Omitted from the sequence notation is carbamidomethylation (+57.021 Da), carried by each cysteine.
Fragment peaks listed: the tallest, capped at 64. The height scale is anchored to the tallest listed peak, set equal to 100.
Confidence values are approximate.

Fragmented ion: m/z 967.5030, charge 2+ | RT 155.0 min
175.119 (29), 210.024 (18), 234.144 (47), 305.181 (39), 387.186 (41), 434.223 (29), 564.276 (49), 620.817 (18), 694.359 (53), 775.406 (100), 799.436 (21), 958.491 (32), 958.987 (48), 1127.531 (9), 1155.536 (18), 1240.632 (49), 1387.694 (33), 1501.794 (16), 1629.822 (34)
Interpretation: REATAEQVNQLFLEASK
Reliability: fairly high
PTMs: none; Calculated monoisotopic mass: 1932.9905 Da; Mass error: +0.5 ppm; Share of listed intensity explained: 64%; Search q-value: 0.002; Measured neutral mass: 1932.991 Da
Explained peaks: y2 = 234.144; y3 = 305.181; y4 = 434.223; b10²⁺ = 564.276; b11²⁺ = 620.817; b12²⁺ = 694.359; p-H2O²⁺ = 958.491; p-NH3²⁺ = 958.987; b10 = 1127.531; b11 = 1240.632; b12 = 1387.694; b14 = 1629.822

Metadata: This one is from Pseudomonas putida KT2440. Recorded for this sample: strain: PaW85 (KT2440 isogenic); material: whole cells; genotype: truA deletion; medium: M9 glucose + casamino acids; time: mid-log phase. Enzymatic digestion was performed using trypsin. Instrument | LTQ Orbitrap XL.